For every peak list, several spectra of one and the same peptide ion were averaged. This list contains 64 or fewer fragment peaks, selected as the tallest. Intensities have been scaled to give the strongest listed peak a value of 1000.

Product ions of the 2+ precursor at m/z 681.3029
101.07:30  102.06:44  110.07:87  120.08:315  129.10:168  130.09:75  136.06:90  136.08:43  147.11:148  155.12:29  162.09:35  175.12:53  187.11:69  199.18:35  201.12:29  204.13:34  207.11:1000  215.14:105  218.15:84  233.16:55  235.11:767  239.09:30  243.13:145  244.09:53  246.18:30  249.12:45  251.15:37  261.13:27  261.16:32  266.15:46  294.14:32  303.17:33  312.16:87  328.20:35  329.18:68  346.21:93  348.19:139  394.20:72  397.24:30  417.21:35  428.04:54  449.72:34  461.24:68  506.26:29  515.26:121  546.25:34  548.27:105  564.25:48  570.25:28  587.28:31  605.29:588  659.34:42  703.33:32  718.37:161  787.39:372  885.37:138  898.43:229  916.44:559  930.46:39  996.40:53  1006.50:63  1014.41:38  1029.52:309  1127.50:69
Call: SFLES(ph)LGSDQAK (almost certain)
Ions assigned:
- 207.11: a2
- 235.11: b2
- 605.29: y6
- 916.44: y9-H3PO4
- 787.39: y8-H3PO4
- 120.08: F immonium
- 1029.52: y10-H3PO4
- 129.10: y1-H2O
- 718.37: y7
- 147.11: y1
- 243.13: LE internal
- 348.19: b3
- 885.37: y8
- 515.26: y10-H3PO4++
- 548.27: y5
- 215.14: LE-CO internal
- 346.21: y3
- 218.15: y2
- 130.09: y1-NH3
- 394.20: y8-H3PO4++
- 1127.50: y10
- 329.18: y3-NH3
- 461.24: y4
- 233.16: FL-CO internal
- 244.09: DQ internal
- 996.40: y9-H2O
- 564.25: y10++
- 102.06: E immonium
- 659.34: b6-H3PO4
- 1014.41: y9
- 328.20: y3-H2O
- 261.16: FL internal
- 294.14: y6-H2O++
- 587.28: y6-H2O
- 101.07: Q immonium
- 201.12: y2-NH3

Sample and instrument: This sample is of Escherichia coli origin. Fragmentation mode: HCD.